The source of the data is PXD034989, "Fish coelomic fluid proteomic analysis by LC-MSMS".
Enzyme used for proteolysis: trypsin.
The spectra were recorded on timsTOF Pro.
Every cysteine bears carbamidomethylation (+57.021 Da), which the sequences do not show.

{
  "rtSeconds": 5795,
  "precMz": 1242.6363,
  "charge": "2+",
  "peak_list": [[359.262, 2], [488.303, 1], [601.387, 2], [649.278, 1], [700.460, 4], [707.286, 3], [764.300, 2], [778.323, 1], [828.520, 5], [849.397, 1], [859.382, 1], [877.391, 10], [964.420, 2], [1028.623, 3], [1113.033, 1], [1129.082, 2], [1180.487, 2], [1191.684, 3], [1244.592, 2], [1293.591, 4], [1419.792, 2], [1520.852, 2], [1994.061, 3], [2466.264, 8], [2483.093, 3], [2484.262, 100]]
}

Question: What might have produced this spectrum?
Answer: VEDFTDGLSTDIYTVQVLEVIK [secure]

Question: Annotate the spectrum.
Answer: 359.262 -> y3, 488.303 -> y4, 601.387 -> y5, 700.460 -> y6, 707.286 -> b6, 764.300 -> b7, 828.520 -> y7, 849.397 -> a8, 859.382 -> b8-H2O, 877.391 -> b8, 964.420 -> b9, 1028.623 -> y9, 1180.487 -> b11, 1191.684 -> y10, 1293.591 -> b12, 1419.792 -> y12, 1520.852 -> y13, 1994.061 -> y18, 2484.262 -> parent

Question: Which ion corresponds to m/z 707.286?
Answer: m/z 707.286 = b6; the first 6 residues (VEDFTD), charge 1+.